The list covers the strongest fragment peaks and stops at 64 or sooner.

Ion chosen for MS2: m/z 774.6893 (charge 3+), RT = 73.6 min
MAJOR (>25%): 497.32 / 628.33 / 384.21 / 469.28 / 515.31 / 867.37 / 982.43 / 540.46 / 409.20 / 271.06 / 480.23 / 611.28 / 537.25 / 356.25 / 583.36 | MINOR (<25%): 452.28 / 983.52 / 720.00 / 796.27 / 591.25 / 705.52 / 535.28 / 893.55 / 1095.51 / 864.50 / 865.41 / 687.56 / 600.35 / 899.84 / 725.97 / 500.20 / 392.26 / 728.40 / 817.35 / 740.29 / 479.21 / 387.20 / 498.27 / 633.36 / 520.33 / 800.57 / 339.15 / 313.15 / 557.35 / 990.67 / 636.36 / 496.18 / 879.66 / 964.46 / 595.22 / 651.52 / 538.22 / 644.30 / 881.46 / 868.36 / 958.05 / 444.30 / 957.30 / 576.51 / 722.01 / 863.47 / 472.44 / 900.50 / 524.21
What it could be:
  FDNFAKGTKSMLDAC(cam)VKTC(cam)E (prob. 99%)
Mods: carbamidomethylation on C15 and carbamidomethylation on C19
Chemical formula: C98H156N26O33S3
Monoisotopic mass: 2321.0490 Da
Error: -1.3 ppm
Explained intensity: 30%
Backbone bonds with an ion: 12 of 19
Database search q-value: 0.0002
Observed mass: 2321.046 Da
Peak identities:
- y13+++, 515.31
- y7, 867.37
- y8, 982.43
- y3, 409.20
- y4, 537.25
- y8 isotope, 983.52
- y6, 796.27
- b16++, 893.55
- y9, 1095.51
- y15++ or b8-NH3, 864.50
- y19+++ or b19+++, 725.97
- b13++, 728.40
- y14++, 800.57
- y5, 636.36
- b5, 595.22
- y4 isotope, 538.22
- b8, 881.46
- y7 isotope, 868.36
- b8-H2O, 863.47
- b4, 524.21

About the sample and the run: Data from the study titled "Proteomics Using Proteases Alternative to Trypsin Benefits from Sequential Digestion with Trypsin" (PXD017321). The analysed material came from Schizosaccharomyces pombe OY26. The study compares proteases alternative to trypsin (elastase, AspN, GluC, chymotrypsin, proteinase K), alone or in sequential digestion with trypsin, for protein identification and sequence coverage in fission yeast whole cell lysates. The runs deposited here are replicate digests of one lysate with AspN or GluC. Sample details: strain: oy26; material: whole cell lysate; extract: in-gel digest with GluC. Digestion: Glu-C. Recorded with CID fragmentation (instrument: LTQ Orbitrap Elite). Fragment masses are of low resolution, good to about 0.5 m/z.